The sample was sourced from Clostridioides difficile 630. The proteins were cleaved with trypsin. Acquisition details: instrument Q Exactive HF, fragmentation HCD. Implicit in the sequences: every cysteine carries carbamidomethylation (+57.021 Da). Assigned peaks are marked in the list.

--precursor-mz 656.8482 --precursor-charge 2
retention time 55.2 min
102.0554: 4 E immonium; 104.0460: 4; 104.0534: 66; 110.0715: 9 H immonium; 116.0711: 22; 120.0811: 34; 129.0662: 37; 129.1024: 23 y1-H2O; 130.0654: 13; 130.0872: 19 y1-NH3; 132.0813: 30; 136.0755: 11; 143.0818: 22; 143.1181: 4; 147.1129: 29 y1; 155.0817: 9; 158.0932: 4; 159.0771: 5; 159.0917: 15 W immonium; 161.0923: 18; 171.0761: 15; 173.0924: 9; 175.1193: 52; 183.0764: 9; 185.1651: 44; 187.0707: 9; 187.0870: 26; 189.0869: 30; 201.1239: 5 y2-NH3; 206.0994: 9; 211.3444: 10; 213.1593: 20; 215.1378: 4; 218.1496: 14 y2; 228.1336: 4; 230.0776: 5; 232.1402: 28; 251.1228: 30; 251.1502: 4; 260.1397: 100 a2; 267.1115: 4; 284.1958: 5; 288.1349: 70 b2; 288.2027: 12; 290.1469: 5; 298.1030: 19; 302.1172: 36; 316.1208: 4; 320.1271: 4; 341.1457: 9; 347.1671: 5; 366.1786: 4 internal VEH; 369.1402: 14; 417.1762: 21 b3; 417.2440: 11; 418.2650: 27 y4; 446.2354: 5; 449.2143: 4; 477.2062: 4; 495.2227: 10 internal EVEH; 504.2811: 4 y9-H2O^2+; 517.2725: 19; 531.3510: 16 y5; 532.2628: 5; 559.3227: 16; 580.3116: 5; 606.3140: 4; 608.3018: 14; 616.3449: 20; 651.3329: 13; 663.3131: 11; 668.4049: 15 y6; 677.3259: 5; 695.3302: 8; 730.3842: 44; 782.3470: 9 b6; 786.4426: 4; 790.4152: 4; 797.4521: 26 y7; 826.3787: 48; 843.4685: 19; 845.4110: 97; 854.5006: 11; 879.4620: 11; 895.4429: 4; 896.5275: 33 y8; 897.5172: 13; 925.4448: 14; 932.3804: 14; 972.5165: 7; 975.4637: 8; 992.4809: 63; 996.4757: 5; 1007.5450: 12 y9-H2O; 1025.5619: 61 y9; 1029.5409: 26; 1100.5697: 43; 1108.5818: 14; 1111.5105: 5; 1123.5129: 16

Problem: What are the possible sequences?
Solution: TWEVEHISLAK
How sure: 0.99
Competing matches: none
Looks chimeric with: EADAVYMDELR (2+, m/z 656.30): 175.1193: y1; 288.2027: y2; 417.2440: y3; 663.3131: y5; 826.3787: y6; 925.4448: y7; 996.4757: y8; 1111.5105: y9